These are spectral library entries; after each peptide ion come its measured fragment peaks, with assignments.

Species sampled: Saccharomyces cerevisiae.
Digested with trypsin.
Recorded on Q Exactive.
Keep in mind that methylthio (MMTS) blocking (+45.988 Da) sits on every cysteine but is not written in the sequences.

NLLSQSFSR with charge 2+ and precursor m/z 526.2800
74.060:4%
84.045:6% = imm(Q-NH3)
84.081:16%
86.097:98% = imm(L/I)
87.056:6% = a1
88.040:12%
101.071:4% = imm(Q)
102.055:5%
110.071:12%
120.081:13% = imm(F)
129.102:22%
130.086:8%
136.075:10%
141.102:5%
143.117:4%
147.112:13%
155.117:11%
159.091:4%
175.119:13% = y1
183.113:15% = int LS-H2O
183.149:6%
199.180:5%
200.139:100% = a2
201.123:5% = int LS
228.134:37% = b2
266.112:9%
282.181:7%
324.190:4% = b3-NH3
328.185:4%
341.217:18% = b3
351.201:16%
496.248:11% = y4
606.324:6%
624.309:14% = y5
711.340:78% = y6
720.350:6%
806.410:4% = y7-H2O
807.401:4% = y7-NH3
824.423:76% = y7
947.493:10%
Conf.: 0.99